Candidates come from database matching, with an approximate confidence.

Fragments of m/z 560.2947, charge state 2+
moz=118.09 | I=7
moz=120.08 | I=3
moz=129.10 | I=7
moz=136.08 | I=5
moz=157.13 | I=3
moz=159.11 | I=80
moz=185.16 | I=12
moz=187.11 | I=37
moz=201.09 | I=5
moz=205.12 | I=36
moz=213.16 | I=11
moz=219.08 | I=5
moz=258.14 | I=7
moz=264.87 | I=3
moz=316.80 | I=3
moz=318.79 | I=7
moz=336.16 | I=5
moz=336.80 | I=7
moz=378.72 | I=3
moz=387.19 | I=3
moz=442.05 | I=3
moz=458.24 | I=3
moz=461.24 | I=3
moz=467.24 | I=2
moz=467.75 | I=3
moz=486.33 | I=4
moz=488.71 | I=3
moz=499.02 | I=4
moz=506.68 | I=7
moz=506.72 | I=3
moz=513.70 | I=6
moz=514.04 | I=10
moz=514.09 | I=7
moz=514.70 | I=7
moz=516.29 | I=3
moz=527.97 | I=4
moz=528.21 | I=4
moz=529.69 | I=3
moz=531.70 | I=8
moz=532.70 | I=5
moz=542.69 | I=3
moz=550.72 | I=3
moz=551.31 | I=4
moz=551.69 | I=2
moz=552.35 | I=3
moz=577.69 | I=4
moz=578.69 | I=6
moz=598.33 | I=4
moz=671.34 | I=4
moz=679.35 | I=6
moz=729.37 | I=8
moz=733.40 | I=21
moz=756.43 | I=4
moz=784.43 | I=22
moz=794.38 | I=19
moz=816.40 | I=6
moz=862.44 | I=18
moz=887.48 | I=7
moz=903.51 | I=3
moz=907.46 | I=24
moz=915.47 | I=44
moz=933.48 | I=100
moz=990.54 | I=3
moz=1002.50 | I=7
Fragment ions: y1 118.09; a2 159.11; b2 187.11; internal-AE 201.09; y2 205.12; internal-MS 219.08; b3 258.14; y3 336.16; b4 387.19; b9++ 458.24; y9++ 467.24; b7 671.34; y7 733.40; a8 756.43; b8 784.43; y8 862.44; a9 887.48; b9 915.47; y9 933.48; b10 1002.50
Top hit: SVAEGRALMSV
Assignment confidence: 99%
Close rivals: none close
Formula: C46H82N14O16S
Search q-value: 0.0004
Protein: Probable ATP-dependent RNA helicase DDX41 (DDX41, Q9UJV9)
Stretches of unproven order: S1-V2, G5-A7
Probably mixed in: VLIDYQRNV [z=2] - b2 213.16; y4 516.29; y5 679.35; y6 794.38; y7 907.46

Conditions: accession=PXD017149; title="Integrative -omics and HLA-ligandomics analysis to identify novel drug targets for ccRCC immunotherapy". This sample is of Homo sapiens origin. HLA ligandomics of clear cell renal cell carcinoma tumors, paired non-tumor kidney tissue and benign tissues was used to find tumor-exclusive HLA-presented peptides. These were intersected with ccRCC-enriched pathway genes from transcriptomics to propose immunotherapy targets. Recorded for this sample: material: tumor tissue; clinical group: clear cell renal cell carcinoma; extract: HLA class I peptides (W6/32 immunoprecipitation). These peptides were analyzed without prior protease digestion. Fragmentation: HCD; instrument: LTQ Orbitrap.